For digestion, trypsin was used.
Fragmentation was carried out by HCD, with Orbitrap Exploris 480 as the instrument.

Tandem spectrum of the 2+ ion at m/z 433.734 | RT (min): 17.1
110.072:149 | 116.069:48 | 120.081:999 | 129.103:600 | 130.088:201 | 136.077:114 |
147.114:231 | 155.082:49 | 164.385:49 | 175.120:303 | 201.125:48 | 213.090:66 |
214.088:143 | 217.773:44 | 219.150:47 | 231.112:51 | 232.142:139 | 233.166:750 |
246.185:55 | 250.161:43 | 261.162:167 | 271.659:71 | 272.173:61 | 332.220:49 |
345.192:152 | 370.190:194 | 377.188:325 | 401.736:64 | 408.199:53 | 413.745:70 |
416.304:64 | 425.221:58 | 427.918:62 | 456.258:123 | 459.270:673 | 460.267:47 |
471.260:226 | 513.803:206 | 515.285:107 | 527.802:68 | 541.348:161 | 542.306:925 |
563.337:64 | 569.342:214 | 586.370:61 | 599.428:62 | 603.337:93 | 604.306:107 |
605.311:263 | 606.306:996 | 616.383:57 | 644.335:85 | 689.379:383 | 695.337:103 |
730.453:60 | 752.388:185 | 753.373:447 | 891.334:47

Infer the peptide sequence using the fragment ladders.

A neutral mass of 865.453 Da follows from the precursor at m/z 433.734 with charge 2+.

y series read C-terminus first; origin at water plus a proton (19.018):
y1 175.120: +156.102 = R
y2 232.142: +57.022 = G
y4 459.270: +227.128 = a gap consistent with A + R, or L/I + N, or Q + V
y5 606.306: +147.036 = M(+15.99)
y6 753.373: +147.067 = F
Step from the last y ion to MH+: 113.09 = L/I

The b ions, taken from the N-terminus, build up from a proton (1.007):
b2 261.162: +260.155 = a gap consistent with F + L/I
b3 408.199: +147.037 = M(+15.99)

Sequence with mass gaps: LFM(ox)<227.128>GR. Leu and Ile weigh the same, so both are written L.

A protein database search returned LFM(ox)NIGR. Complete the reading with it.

227.128 = NI (calculated 227.127)
The whole peptide comes to 865.448 Da, against 865.453 measured.

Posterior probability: 99%
Ion assignments: 120.081: imm. F | 175.120: y(1) | 232.142: y(2) | 233.166: a(2) | 261.162: b(2) | 345.192: y(6)-CH4SO²⁺ | 377.188: y(6)²⁺ | 401.736: prec-CH4SO²⁺ | 408.199: b(3) | 425.221: prec-NH3²⁺ | 459.270: y(4) | 542.306: y(5)-CH4SO | 606.306: y(5) | 689.379: y(6)-CH4SO | 753.373: y(6)